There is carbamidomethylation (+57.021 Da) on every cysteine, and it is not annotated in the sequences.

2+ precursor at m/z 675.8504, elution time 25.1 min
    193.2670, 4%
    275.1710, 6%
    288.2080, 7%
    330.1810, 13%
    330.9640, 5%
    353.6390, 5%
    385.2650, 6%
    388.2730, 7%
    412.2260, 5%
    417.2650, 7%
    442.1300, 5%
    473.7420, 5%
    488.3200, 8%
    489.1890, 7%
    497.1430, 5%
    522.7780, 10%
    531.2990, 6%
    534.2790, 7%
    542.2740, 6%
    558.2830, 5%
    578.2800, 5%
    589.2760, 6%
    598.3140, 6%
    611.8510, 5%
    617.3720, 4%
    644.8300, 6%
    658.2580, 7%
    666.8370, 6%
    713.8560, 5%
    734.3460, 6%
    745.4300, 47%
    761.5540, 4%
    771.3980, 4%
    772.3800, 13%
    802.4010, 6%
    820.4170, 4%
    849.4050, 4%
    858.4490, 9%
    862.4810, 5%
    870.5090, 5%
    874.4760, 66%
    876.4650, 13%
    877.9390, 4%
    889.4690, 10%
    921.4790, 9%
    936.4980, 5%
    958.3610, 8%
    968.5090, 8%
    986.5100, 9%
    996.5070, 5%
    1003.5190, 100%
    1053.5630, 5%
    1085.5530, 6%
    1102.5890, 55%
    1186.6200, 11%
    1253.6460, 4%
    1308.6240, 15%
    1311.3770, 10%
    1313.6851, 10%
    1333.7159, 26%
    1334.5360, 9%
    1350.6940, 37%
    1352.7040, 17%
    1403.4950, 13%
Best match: FTVEEQETVIR
Match probability: 99%
Other contenders: none in contention
Mods: none; Molecular formula: C59H95N15O21; Precursor error: +2.6 ppm; Protein: GTPase, IMAP family member 7 (Gimap7, Q8R379); Taxon: Mus musculus; Precursor neutral mass: 1349.686 Da; Order not shown by the fragments: F1-T2, E7-V9, I10-R11
Fragment ions: 288.2080 -> y2+; 617.3720 -> y5+; 734.3460 -> b6+; 745.4300 -> y6+; 874.4760 -> y7+; 1003.5190 -> y8+; 1085.5530 -> y9-NH3+; 1102.5890 -> y9+; 1186.6200 -> y10-NH3+

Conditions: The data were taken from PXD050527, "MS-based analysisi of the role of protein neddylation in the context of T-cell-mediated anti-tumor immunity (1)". In terms of species, the sample is from Mus musculus. The sample: extract: SDS-PAGE lane, in-gel tryptic digest. The proteins underwent trypsin digestion. For these measurements the instrument was timsTOF Pro.